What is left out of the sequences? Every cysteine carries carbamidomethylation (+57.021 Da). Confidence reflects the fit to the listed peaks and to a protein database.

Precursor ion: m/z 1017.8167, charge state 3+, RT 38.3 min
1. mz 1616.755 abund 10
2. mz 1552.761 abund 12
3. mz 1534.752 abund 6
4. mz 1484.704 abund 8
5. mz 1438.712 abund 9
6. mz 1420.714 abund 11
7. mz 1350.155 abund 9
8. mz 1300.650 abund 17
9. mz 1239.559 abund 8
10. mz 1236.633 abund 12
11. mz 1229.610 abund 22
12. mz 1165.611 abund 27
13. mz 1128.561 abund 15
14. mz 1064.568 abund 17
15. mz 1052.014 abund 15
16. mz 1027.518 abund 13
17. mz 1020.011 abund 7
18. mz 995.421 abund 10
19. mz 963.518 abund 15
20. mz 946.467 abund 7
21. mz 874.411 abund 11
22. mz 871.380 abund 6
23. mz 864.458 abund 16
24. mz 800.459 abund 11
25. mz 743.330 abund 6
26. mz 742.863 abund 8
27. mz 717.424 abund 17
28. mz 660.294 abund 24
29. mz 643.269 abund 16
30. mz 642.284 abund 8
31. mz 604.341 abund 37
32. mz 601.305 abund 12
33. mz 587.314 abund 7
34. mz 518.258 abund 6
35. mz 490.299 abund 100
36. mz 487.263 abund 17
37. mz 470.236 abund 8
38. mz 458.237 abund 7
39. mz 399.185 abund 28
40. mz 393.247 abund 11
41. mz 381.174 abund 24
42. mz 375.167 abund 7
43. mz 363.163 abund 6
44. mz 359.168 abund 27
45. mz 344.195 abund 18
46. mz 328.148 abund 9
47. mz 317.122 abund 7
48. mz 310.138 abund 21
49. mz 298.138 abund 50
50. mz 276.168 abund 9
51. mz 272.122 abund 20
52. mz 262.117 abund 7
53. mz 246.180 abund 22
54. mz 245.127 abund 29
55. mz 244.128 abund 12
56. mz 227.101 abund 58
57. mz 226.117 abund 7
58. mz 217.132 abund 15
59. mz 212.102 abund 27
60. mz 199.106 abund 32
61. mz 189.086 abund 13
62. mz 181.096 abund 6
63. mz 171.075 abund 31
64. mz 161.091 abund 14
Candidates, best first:
  TSTPEATFNPNFKNW[Oxidation]ATTYM[Oxidation]INPFVK - favoured, 75%
Observed mass: 3050.428 Da
Annotation: 161.09 (a2), 171.08 (b2-H2O), 189.09 (b2), 246.18 (y2), 272.12 (b3-H2O), 298.14 (int(PEA)), 310.14 (int(TPE-H2O)), 328.15 (int(TPE)), 344.20 (int(PFV)), 359.17 (int(FNP)), 363.16 (int(TFN)), 375.17 (int(M[Oxidation]IN)), 393.25 (y3), 399.19 (int(TPEA)), 458.24 (int(NPFV)), 487.26 (int(PNFK)), 490.30 (y4), 587.31 (y5-NH3), 601.31 (int(PNFKN)), 604.34 (y5), 660.29 (int(PEATFN)), 717.42 (y6), 742.86 (y12-H2O^2), 800.46 (y7-CH4SO), 864.46 (y7), 946.47 (y15^2), 963.52 (y8-CH4SO), 1020.01 (y17-CH4SO^2), 1027.52 (y8), 1052.01 (y17^2), 1064.57 (y9-CH4SO), 1128.56 (y9), 1165.61 (y10-CH4SO), 1229.61 (y10), 1300.65 (y11), 1484.70 (y12-H2O), 1552.76 (y13-CH4SO), 1616.76 (y13)

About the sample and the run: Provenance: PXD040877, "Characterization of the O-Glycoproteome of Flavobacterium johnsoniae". This sample is of Flavobacterium johnsoniae UW101 origin. The sample: strain: UW101; material: soluble fraction; extract: SDS-PAGE gel bands, trypsin digest. The digesting enzyme was trypsin. The instrument in this experiment was Orbitrap Fusion Lumos.